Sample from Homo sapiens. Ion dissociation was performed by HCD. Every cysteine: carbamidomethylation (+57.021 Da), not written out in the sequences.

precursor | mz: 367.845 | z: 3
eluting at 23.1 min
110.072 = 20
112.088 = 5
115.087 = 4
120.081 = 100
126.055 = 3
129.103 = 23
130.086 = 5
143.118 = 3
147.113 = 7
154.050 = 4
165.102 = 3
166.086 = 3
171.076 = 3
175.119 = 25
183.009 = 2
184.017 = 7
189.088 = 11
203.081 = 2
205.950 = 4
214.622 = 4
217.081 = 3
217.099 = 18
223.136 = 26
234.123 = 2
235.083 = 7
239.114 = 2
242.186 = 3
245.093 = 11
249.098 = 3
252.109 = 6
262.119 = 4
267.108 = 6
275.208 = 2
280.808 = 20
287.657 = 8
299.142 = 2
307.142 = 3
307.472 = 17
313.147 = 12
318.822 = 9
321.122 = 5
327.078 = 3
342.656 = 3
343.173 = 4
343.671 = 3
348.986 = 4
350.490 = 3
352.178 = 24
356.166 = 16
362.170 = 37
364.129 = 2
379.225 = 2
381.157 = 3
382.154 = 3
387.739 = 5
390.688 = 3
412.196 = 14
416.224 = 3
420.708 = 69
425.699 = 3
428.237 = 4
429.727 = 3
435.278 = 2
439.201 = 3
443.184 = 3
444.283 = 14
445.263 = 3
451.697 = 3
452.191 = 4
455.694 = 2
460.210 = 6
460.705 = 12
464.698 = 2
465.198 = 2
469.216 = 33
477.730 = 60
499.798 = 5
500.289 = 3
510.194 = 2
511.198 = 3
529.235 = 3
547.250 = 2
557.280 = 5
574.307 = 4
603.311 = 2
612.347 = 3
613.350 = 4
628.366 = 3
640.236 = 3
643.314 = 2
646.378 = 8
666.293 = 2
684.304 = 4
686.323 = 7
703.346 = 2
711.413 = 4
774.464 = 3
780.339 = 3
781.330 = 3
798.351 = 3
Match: FNHEENRR
Est. probability: 99%
Modified residues: none | Theoretical neutral mass: 1100.5112 Da | Protein match: Sprouty-related, EVH1 domain-containing protein 2 (SPRED2, Q7Z698) | Position in protein: 316-323 | Taxon: Homo sapiens | Order not shown by the fragments: N6-R7
Assigned peaks: 175.12: y1 +R; 445.26: y3 +NR; 223.14: y3²⁺; 574.31: y4 +E; 287.66: y4²⁺; 703.35: y5 +E; 352.18: y5²⁺; 420.71: y6²⁺ +H; 280.81: y6³⁺; 477.73: y7²⁺ +N; 318.82: y7³⁺; 262.12: b2 +FN; 428.24: y3-NH3; 214.62: y3-NH3²⁺; 557.28: y4-NH3; 686.32: y5-NH3; 343.17: y5-H2O²⁺; 412.20: y6-NH3²⁺; 469.22: y7-NH3²⁺; 245.09: b2-NH3; 382.15: b3-NH3; 511.20: b4-NH3; 640.24: b5-NH3; 455.69: b7-NH3²⁺; 234.12: a2; 362.17: precursor-NH3³⁺; 239.11: internal HE-CO; 249.10: internal HE-H2O; 252.11: internal NH; 267.11: internal HE; 510.19: internal NHEE; 529.24: internal EENR; 110.07: immonium H; 112.09: immonium R-NH3; 120.08: immonium F